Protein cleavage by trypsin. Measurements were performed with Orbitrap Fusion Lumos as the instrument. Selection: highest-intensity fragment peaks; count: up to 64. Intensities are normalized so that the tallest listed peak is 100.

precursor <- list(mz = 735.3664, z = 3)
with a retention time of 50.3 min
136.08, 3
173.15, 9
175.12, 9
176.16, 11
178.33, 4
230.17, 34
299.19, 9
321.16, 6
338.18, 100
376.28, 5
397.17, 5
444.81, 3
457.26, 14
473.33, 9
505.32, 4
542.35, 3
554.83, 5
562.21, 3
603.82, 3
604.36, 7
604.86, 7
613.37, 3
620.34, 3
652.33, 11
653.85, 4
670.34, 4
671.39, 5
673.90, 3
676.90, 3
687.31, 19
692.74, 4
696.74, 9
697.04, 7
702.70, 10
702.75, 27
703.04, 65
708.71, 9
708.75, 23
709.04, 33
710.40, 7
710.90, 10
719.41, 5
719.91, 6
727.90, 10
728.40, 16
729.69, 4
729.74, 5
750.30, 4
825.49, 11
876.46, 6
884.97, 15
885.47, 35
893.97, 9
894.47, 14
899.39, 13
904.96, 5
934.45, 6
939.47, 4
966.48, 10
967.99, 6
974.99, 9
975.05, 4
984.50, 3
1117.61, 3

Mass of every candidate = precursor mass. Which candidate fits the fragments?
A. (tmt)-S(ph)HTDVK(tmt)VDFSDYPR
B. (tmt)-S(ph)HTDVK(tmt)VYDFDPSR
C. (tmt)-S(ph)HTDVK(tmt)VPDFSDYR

(tmt)-S(ph)HTDVK(tmt)VPDFSDYR, candidate C. The counts of b and y ions that match are 6 for A, 6 for B and 8 for C.

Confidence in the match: very high
Peaks accounted for: 175.12 [y1], 338.18 [y2], 687.31 [y5], 899.39 [y7], 727.90 [y10^2+], 397.17 [b1], 750.30 [b4], 603.82 [b6^2+], 321.16 [y2-17], 652.33 [b4-98], 554.83 [b6-98^2+], 604.36 [b7-98^2+], 710.40 [b9-98^2+], 884.97 [b12-98^2+], 702.70 [prec-98^3+], 729.69 [prec-17^3+], 562.21 [internal PDFSD], 136.08 [imm. Y], 230.17 [whole tag], 604.86 [b7-98^2+ isotope], 710.90 [b9-98^2+ isotope], 728.40 [y10^2+ isotope]